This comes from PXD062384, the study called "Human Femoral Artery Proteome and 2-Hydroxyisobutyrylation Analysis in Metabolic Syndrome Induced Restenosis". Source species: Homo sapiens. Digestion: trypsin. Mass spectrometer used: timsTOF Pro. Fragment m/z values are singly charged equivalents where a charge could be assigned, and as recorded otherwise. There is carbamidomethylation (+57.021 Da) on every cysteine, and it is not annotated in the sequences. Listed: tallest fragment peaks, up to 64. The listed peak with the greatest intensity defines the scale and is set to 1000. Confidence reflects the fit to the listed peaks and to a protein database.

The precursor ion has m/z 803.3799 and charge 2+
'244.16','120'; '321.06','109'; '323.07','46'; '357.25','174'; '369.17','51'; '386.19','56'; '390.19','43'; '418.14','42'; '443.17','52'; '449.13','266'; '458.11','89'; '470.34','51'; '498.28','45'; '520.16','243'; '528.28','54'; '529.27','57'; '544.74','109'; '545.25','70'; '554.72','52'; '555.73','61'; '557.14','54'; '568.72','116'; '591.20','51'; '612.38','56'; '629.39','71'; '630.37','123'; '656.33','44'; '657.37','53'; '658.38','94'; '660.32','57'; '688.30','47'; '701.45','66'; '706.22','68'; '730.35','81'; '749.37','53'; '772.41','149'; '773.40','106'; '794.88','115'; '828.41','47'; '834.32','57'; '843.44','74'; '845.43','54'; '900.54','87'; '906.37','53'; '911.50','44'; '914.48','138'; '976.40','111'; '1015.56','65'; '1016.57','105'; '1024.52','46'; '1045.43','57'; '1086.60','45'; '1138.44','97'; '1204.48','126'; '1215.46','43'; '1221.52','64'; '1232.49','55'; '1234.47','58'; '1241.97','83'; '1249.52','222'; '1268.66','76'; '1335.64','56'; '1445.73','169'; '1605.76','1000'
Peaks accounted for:
- 244.16: y2
- 357.25: y3
- 470.34: y4
- 630.37: y5
- 900.54: y8
- 1015.56: y9
- 1086.60: y10
- 1445.73: y13
- 321.06: b2
- 449.13: b3
- 520.16: b4
- 591.20: b5
- 706.22: b6
- 834.32: b7
- 976.40: b9
- 568.72: b10^2
- 1249.52: b11
- 1268.66: y12-17
- 1232.49: b11-17
- 1221.52: a11
- 794.88: parent-17^2
- 1605.76: parent
Suggested sequence: CCQAADKAACLLPK
Assignment confidence: very strong, 99%
Monoisotopic mass: 1604.7473 Da
Bonds covered: 11 of 13
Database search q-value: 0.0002
Observed mass: 1604.745 Da
Cleavage: one end was not made by the enzyme